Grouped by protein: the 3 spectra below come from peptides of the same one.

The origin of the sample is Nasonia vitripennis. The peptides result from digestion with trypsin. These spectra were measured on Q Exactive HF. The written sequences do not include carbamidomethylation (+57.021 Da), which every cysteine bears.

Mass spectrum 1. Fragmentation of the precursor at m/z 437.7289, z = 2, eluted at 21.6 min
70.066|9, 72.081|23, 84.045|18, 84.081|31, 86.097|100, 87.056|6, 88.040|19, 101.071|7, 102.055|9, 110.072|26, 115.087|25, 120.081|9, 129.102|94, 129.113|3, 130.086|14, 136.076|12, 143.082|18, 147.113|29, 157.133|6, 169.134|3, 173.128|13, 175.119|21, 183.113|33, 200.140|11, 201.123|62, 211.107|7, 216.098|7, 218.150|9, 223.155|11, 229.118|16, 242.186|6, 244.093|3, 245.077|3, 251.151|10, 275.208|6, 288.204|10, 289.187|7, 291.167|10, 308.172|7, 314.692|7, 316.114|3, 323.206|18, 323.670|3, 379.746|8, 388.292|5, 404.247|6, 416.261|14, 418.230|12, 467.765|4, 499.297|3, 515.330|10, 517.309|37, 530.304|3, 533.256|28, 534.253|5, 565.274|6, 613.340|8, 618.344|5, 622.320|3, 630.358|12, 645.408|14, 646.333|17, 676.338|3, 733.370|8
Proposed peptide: EVLDEAAK (very high)
Ion assignments:
70.066|9 = unassigned, 72.081|23 = immonium V, 84.045|18 = immonium E-H2O, 84.081|31 = immonium K-NH3, 86.097|100 = immonium L/I, 87.056|6 = unassigned, 88.040|19 = immonium D, 101.071|7 = unassigned, 102.055|9 = a1, 110.072|26 = unassigned, 115.087|25 = unassigned, 120.081|9 = unassigned, 129.102|94 = y1-H2O, 129.113|3 = unassigned, 130.086|14 = y1-NH3, 136.076|12 = unassigned, 143.082|18 = unassigned, 147.113|29 = y1, 157.133|6 = unassigned, 169.134|3 = unassigned, 173.128|13 = unassigned, 175.119|21 = unassigned, 183.113|33 = unassigned, 200.140|11 = y2-H2O, 201.123|62 = a2, 211.107|7 = b2-H2O, 216.098|7 = unassigned, 218.150|9 = y2, 223.155|11 = unassigned, 229.118|16 = b2, 242.186|6 = unassigned, 244.093|3 = unassigned, 245.077|3 = unassigned, 251.151|10 = unassigned, 275.208|6 = unassigned, 288.204|10 = unassigned, 289.187|7 = y3, 291.167|10 = unassigned, 308.172|7 = unassigned, 314.692|7 = unassigned, 316.114|3 = int(DEA), 323.206|18 = unassigned, 323.670|3 = y6^2, 379.746|8 = unassigned, 388.292|5 = unassigned, 404.247|6 = unassigned, 416.261|14 = unassigned, 418.230|12 = y4, 467.765|4 = unassigned, 499.297|3 = unassigned, 515.330|10 = unassigned, 517.309|37 = unassigned, 530.304|3 = unassigned, 533.256|28 = y5, 534.253|5 = unassigned, 565.274|6 = unassigned, 613.340|8 = unassigned, 618.344|5 = unassigned, 622.320|3 = unassigned, 630.358|12 = unassigned, 645.408|14 = unassigned, 646.333|17 = unassigned, 676.338|3 = unassigned, 733.370|8 = unassigned
Likely interfering peptide: AADDVISGK, 2+, precursor 438.23. Ions: b2 143.08, y3 291.17, y4 404.25, y6 618.34, y7 733.37

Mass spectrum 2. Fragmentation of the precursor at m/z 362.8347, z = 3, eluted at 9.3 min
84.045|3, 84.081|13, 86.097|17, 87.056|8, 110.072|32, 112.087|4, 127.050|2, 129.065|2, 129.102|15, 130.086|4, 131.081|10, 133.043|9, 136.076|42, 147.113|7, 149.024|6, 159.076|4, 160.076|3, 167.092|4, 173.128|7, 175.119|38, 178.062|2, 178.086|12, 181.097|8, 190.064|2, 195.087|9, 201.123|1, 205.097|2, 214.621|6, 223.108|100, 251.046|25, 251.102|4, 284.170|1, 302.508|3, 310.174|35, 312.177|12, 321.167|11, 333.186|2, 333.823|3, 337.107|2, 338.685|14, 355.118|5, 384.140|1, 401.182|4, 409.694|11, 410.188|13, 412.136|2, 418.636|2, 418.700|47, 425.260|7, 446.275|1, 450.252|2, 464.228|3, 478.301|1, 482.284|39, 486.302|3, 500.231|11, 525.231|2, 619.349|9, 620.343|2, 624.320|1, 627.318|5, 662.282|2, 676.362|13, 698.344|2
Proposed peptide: SYCGHGIHR (very high)
Ion assignments:
84.045|3 = unassigned, 84.081|13 = unassigned, 86.097|17 = immonium L/I, 87.056|8 = unassigned, 110.072|32 = immonium H, 112.087|4 = immonium R-NH3, 127.050|2 = unassigned, 129.065|2 = unassigned, 129.102|15 = unassigned, 130.086|4 = unassigned, 131.081|10 = unassigned, 133.043|9 = immonium C(cam), 136.076|42 = immonium Y, 147.113|7 = unassigned, 149.024|6 = unassigned, 159.076|4 = unassigned, 160.076|3 = unassigned, 167.092|4 = int(GH-CO), 173.128|7 = unassigned, 175.119|38 = y1, 178.062|2 = unassigned, 178.086|12 = unassigned, 181.097|8 = unassigned, 190.064|2 = unassigned, 195.087|9 = int(GH), 201.123|1 = unassigned, 205.097|2 = unassigned, 214.621|6 = unassigned, 223.108|100 = a2, 251.046|25 = unassigned, 251.102|4 = b2, 284.170|1 = unassigned, 302.508|3 = unassigned, 310.174|35 = y5^2, 312.177|12 = y2, 321.167|11 = unassigned, 333.186|2 = unassigned, 333.823|3 = y8^3, 337.107|2 = unassigned, 338.685|14 = y6^2, 355.118|5 = int(CGH), 384.140|1 = unassigned, 401.182|4 = unassigned, 409.694|11 = unassigned, 410.188|13 = y7-NH3^2, 412.136|2 = int(CGHG), 418.636|2 = unassigned, 418.700|47 = y7^2, 425.260|7 = y3, 446.275|1 = unassigned, 450.252|2 = unassigned, 464.228|3 = unassigned, 478.301|1 = unassigned, 482.284|39 = y4, 486.302|3 = unassigned, 500.231|11 = y8^2, 525.231|2 = unassigned, 619.349|9 = unassigned, 620.343|2 = unassigned, 624.320|1 = unassigned, 627.318|5 = unassigned, 662.282|2 = unassigned, 676.362|13 = y6, 698.344|2 = unassigned

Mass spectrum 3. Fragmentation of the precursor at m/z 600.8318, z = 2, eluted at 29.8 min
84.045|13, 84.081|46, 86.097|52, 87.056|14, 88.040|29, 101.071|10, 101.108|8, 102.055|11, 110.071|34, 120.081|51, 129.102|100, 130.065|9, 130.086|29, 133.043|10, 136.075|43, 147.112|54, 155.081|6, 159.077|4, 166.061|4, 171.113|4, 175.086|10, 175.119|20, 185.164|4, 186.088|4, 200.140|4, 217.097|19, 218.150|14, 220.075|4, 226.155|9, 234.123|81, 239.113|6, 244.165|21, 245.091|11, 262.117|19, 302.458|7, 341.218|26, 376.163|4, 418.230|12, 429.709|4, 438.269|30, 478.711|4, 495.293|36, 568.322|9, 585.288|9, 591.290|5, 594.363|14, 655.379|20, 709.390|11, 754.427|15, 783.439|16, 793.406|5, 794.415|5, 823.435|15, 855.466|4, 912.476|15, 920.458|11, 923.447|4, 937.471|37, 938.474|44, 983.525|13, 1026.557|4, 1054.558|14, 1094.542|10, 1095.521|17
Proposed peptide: LGREVLDEAAK (very high)
Ion assignments:
84.045|13 = immonium E-H2O, 84.081|46 = immonium K-NH3, 86.097|52 = immonium L/I, 87.056|14 = unassigned, 88.040|29 = immonium D, 101.071|10 = unassigned, 101.108|8 = immonium K, 102.055|11 = immonium E, 110.071|34 = unassigned, 120.081|51 = unassigned, 129.102|100 = y1-H2O, 130.065|9 = unassigned, 130.086|29 = y1-NH3, 133.043|10 = unassigned, 136.075|43 = unassigned, 147.112|54 = y1, 155.081|6 = unassigned, 159.077|4 = unassigned, 166.061|4 = unassigned, 171.113|4 = b2, 175.086|10 = unassigned, 175.119|20 = unassigned, 185.164|4 = unassigned, 186.088|4 = unassigned, 200.140|4 = y2-H2O, 217.097|19 = unassigned, 218.150|14 = y2, 220.075|4 = unassigned, 226.155|9 = unassigned, 234.123|81 = unassigned, 239.113|6 = unassigned, 244.165|21 = unassigned, 245.091|11 = unassigned, 262.117|19 = unassigned, 302.458|7 = unassigned, 341.218|26 = unassigned, 376.163|4 = unassigned, 418.230|12 = y4, 429.709|4 = unassigned, 438.269|30 = unassigned, 478.711|4 = unassigned, 495.293|36 = unassigned, 568.322|9 = unassigned, 585.288|9 = unassigned, 591.290|5 = unassigned, 594.363|14 = unassigned, 655.379|20 = unassigned, 709.390|11 = unassigned, 754.427|15 = unassigned, 783.439|16 = b7, 793.406|5 = unassigned, 794.415|5 = unassigned, 823.435|15 = unassigned, 855.466|4 = unassigned, 912.476|15 = b8, 920.458|11 = unassigned, 923.447|4 = unassigned, 937.471|37 = unassigned, 938.474|44 = unassigned, 983.525|13 = b9, 1026.557|4 = a10, 1054.558|14 = b10, 1094.542|10 = unassigned, 1095.521|17 = unassigned
Likely interfering peptide: NFNNDVGPPPK, 2+, precursor 599.79. Ions: y2 244.17, b2 262.12, y3 341.22, b3 376.16, y4 438.27, y5 495.29, y6 594.36, y7 709.39, y8 823.44, y9 937.47

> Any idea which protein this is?
Methionine aminopeptidase (100122741, A0A7M7LRJ1).

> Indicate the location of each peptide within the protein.
LGREVLDEAAK (134-144), EVLDEAAK (137-144), SYCGHGIHR (279-287).

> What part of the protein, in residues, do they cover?
In residues: 20 of 376, or 5%.